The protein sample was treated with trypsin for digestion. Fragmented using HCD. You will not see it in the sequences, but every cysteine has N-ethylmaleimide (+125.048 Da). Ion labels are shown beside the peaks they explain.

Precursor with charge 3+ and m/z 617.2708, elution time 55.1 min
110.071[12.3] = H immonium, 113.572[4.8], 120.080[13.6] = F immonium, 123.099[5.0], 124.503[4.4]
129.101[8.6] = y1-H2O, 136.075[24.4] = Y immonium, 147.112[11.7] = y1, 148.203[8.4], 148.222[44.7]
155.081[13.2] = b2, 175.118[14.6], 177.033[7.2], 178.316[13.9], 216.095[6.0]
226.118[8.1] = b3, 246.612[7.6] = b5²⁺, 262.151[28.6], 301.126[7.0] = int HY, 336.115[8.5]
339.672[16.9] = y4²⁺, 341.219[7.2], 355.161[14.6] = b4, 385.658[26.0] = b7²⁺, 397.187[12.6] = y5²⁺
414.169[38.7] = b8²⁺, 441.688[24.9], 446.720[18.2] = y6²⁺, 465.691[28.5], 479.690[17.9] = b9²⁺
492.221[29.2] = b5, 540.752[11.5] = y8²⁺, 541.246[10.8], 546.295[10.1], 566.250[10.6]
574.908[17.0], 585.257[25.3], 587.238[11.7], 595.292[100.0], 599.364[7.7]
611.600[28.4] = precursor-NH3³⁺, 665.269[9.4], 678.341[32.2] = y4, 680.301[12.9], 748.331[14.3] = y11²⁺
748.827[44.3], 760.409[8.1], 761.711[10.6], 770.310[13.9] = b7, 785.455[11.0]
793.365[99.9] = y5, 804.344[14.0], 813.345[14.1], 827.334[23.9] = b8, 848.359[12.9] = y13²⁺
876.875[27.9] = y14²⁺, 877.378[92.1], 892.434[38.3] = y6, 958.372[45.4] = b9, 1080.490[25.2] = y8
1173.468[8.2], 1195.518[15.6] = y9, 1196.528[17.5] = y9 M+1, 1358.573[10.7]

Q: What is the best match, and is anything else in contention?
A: PGAEHYDGMVDCFRK (very high, 99%)

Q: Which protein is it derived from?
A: Mitochondrial carrier (AAT19DRAFT_10635, A0A2S9ZZB0, Rhodotorula toruloides), residues 48 to 62; the same sequence is also encoded elsewhere (other genes: 2).

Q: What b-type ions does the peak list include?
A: b2, b3, b4, b5, b7, b8 and b9.

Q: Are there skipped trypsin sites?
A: 1, after R14.

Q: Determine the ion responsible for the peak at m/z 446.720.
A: m/z 446.720, ion y6²⁺, the last 6 residues (VDCFRK), charge 2+.